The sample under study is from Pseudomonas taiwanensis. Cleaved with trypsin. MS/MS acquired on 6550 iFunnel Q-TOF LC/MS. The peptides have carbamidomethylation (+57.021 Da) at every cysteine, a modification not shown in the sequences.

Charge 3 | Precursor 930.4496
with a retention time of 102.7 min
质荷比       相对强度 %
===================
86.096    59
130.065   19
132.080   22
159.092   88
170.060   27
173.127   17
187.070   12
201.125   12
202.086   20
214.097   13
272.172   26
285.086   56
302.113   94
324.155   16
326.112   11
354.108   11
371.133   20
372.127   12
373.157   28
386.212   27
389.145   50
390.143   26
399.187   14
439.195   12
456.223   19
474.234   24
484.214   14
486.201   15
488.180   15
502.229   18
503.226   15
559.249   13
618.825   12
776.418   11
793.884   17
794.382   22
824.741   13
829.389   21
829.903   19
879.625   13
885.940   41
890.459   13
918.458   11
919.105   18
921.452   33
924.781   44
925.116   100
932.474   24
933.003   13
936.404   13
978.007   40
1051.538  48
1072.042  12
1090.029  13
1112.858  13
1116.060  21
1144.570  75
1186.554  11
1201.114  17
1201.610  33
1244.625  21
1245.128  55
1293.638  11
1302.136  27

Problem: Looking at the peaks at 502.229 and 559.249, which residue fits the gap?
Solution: The interval measures 57.020 and matches glycine (G), residue mass 57.021.

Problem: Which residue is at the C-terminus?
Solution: Arginine (R)

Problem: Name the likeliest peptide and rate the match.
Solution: WDSLGEFLALAASLEHLGNTYDNPR
ID confidence: 0.99

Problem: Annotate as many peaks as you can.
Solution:
m/z 925.116: prec-NH3+++ isotope
m/z 302.113: b2+
m/z 159.092: W immonium
m/z 1144.570: y21++
m/z 86.096: L/I immonium
m/z 1245.128: y23++ isotope
m/z 389.145: b3+
m/z 1051.538: y19++
m/z 924.781: prec-NH3+++
m/z 885.940: y16++
m/z 978.007: y18++
m/z 1201.610: y22++ isotope
m/z 921.452: y17++
m/z 386.212: y3+
m/z 1302.136: y24++
m/z 272.172: y2+
m/z 474.234: a4+
m/z 794.382: y14++ isotope
m/z 1116.060: y20++
m/z 1244.625: y23++
m/z 829.389: y15++
m/z 371.133: b3-H2O+
m/z 502.229: b4+
m/z 793.884: y14++
m/z 1201.114: y22++
m/z 173.127: int(SL-CO)
m/z 484.214: b4-H2O+
m/z 936.404: y8+
m/z 559.249: b5+
m/z 201.125: int(SL)
m/z 187.070: int(GE)
m/z 918.458: b17-H2O++
m/z 1186.554: y10+
m/z 1293.638: y24-NH3++

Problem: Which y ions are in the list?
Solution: y2, y3, y8, y10, y14, y15, y16, y17, y18, y19, y20, y21, y22, y23 and y24.

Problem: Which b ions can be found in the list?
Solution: b2, b3, b4 and b5.

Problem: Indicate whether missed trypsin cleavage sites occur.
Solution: Missed cleavages: none.

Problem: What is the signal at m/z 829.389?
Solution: The identity of the m/z 829.389 peak is y15++: the last 15 residues (AASLEHLGNTYDNPR), charge 2+.